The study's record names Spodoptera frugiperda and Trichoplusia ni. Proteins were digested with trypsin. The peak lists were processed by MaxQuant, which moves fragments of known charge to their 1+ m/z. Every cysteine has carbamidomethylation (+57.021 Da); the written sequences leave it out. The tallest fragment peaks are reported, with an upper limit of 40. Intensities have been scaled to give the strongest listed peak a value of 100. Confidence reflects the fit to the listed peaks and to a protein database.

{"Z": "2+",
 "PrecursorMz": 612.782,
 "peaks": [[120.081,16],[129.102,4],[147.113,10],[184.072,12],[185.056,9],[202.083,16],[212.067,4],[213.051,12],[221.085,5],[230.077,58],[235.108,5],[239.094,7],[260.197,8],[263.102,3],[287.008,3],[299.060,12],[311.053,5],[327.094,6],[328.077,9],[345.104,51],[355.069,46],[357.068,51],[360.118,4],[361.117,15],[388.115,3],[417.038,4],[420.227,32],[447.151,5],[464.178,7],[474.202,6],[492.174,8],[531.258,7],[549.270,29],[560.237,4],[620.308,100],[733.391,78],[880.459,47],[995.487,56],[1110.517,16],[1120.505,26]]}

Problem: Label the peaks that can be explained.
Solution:
- 147.113: y1
- 260.197: y2
- 420.227: y3
- 549.270: y4
- 620.308: y5
- 733.391: y6
- 880.459: y7
- 995.487: y8
- 1110.517: y9
- 230.077: b2
- 345.104: b3
- 492.174: b4
- 129.102: y1-H2O
- 531.258: y4-H2O
- 212.067: b2-H2O
- 213.051: b2-NH3
- 327.094: b3-H2O
- 328.077: b3-NH3
- 202.083: a2
- 464.178: a4
- 235.108: DF-CO internal
- 263.102: DF internal
- 361.117: AEC internal
- 474.202: LAEC internal
- 120.081: immonium F

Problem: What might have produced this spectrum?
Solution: NDDFLAECLK
Confidence: almost certain
Other contenders: none in contention

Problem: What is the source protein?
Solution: Gem-associated protein 5-like (LOC113507272, A0A7E5WYK4, Trichoplusia ni), residues 307 to 316.

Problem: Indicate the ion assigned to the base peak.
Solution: That's y5 at m/z 620.308, in other words the last 5 residues (AECLK), charge 1+.